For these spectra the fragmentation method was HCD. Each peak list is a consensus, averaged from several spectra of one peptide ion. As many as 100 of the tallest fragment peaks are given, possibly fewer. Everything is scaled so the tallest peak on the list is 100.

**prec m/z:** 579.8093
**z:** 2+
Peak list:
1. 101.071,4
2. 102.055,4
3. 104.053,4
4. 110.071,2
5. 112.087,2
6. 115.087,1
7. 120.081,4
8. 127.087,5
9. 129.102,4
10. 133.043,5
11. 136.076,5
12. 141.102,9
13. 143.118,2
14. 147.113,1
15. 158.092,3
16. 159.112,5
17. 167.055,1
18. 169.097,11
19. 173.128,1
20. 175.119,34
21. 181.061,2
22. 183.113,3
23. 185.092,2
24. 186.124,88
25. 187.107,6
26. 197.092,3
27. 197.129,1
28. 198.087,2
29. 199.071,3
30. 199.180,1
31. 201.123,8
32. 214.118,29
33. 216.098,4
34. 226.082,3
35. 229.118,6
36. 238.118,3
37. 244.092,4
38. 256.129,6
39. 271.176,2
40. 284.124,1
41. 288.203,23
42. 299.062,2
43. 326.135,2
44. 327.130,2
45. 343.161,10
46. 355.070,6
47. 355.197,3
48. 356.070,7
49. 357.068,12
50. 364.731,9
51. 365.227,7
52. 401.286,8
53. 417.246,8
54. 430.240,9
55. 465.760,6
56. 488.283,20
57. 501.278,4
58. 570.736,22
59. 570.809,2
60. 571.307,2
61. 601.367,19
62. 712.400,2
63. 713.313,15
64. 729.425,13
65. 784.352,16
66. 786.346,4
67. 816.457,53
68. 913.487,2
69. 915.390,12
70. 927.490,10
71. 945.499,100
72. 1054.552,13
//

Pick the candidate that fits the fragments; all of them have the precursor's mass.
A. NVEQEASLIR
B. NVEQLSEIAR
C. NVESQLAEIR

Option C: NVESQLAEIR. A count of matched b and y ions gives 7 for A, 7 for B and 10 for C.

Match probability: 99%
Labelled peaks:
ion	m/z
immonium Q	101.071
immonium E	102.055
immonium R-NH3	112.087
y1-NH3	158.092
y1	175.119
a2	186.124
b2-NH3	197.092
internal SQ-H2O	198.087
internal VE-CO	201.123
b2	214.118
internal SQ	216.098
internal VE	229.118
y2-NH3	271.176
y2	288.203
b3-NH3	326.135
b3	343.161
y3	417.246
y4	488.283
precursor-H2O^2+	570.809
precursor-H2O^2+ isotope	571.307
y5	601.367
y6-NH3	712.400
y6	729.425
y7	816.457
y8-H2O	927.490
y8	945.499